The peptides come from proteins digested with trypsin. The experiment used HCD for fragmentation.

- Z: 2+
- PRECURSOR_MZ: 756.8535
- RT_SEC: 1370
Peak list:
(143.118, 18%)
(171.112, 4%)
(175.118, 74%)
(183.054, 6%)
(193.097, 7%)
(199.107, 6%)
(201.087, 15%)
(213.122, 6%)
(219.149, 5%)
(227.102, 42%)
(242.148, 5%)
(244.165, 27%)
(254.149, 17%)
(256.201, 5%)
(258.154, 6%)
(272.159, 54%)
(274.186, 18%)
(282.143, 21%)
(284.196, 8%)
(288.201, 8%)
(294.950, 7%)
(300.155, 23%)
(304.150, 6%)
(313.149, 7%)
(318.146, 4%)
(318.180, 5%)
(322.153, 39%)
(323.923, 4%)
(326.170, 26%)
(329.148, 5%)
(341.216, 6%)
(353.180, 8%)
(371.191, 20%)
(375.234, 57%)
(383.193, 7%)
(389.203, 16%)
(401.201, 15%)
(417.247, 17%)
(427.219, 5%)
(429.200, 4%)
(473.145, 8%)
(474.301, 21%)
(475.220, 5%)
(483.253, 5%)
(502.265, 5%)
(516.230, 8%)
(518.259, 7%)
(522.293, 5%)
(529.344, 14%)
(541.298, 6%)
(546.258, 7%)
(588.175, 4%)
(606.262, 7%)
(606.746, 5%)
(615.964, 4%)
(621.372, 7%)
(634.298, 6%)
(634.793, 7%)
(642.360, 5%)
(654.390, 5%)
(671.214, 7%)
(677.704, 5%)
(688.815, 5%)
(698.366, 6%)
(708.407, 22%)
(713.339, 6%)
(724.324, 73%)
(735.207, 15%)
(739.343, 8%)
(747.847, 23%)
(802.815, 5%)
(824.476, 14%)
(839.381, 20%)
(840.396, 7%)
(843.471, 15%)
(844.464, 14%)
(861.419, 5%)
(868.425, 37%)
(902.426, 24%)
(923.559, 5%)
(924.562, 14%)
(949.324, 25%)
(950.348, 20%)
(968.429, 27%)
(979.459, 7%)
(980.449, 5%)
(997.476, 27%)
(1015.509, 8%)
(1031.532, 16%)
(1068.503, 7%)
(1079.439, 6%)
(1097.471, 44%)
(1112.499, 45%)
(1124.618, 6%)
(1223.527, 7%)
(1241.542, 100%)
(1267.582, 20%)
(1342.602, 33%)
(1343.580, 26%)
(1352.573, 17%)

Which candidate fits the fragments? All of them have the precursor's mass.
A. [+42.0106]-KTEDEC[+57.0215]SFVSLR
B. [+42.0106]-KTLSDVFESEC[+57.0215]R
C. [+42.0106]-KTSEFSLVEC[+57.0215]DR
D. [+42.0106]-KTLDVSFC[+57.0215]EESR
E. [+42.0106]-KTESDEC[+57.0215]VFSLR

A, which is [+42.0106]-KTEDEC[+57.0215]SFVSLR.

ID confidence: probable
What each peak is:
- y1, 175.118
- y2, 288.201
- y3, 375.234
- y4, 474.301
- y5, 621.372
- y6, 708.407
- y7, 868.425
- y8, 997.476
- y9, 1112.499
- y10, 1241.542
- y11, 1342.602
- b1, 171.112
- b2, 272.159
- b3, 401.201
- b4, 516.230
- y8-H2O, 979.459
- y8-NH3, 980.449
- y10-H2O, 1223.527
- b2-H2O, 254.149
- b3-H2O, 383.193
- a1, 143.118
- a2, 244.165
- precursor-H2O++, 747.847